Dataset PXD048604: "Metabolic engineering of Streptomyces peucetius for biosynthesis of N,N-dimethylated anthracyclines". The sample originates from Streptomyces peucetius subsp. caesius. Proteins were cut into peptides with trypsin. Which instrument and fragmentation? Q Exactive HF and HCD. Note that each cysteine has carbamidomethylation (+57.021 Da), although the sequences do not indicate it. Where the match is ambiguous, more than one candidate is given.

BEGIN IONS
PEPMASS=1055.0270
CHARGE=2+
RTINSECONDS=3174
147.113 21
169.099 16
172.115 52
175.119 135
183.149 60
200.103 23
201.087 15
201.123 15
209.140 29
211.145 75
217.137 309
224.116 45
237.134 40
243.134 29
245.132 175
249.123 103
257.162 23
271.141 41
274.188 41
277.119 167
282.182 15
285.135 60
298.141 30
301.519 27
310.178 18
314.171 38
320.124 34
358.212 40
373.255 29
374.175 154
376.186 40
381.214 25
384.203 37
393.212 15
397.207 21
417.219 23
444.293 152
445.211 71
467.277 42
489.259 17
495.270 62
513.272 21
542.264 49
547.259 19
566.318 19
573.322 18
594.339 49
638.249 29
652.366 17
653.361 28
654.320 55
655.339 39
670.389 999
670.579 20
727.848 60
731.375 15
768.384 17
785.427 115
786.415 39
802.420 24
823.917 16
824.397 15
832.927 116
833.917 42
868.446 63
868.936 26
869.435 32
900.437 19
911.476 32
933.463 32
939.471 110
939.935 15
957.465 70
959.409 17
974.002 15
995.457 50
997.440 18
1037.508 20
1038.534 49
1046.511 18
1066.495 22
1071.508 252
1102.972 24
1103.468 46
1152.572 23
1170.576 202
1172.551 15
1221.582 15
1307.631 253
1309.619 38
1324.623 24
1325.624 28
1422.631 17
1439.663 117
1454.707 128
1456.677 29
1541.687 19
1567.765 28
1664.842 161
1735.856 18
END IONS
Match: MIEAPIFHVNGDDPEAVVR - secure
Modifications: none
Precursor error: +1.6 ppm
Intensity explained: 79%
Cleavages seen: 16 of 18
Annotated peaks: {"175.119": "y1", "274.188": "y2", "373.255": "y3", "444.293": "y4", "670.389": "y6", "785.427": "y7", "900.437": "y8", "957.465": "y9", "1071.508": "y10", "1170.576": "y11", "1307.631": "y12", "654.320": "y12(2+)", "1454.707": "y13", "727.848": "y13(2+)", "1567.765": "y14", "1664.842": "y15", "832.927": "y15(2+)", "1735.856": "y16", "868.446": "y16(2+)", "245.132": "b2", "374.175": "b3", "445.211": "b4", "542.264": "b5", "655.339": "b6", "802.420": "b7", "939.471": "b8", "1038.534": "b9", "1152.572": "b10", "1324.623": "b12", "1439.663": "b13", "257.162": "y2-NH3", "652.366": "y6-H2O", "653.361": "y6-NH3", "768.384": "y7-NH3", "823.917": "y15-H2O(2+)", "824.397": "y15-NH3(2+)", "1422.631": "b13-NH3", "217.137": "a2", "417.219": "a4", "911.476": "a8", "1046.511": "precursor-NH3(2+)", "169.099": "internal-AP", "183.149": "internal-PI-CO", "201.087": "internal-EA", "209.140": "internal-HV-CO", "211.145": "internal-PI", "237.134": "internal-HV", "243.134": "internal-IE", "271.141": "internal-VNG", "282.182": "internal-API", "285.135": "internal-FH", "298.141": "internal-EAP", "314.171": "internal-IEA", "358.212": "internal-PIF", "384.203": "internal-FHV", "397.207": "internal-PEAV", "495.270": "internal-PIFH", "594.339": "internal-PIFHV", "1325.624": "b12 iso1"}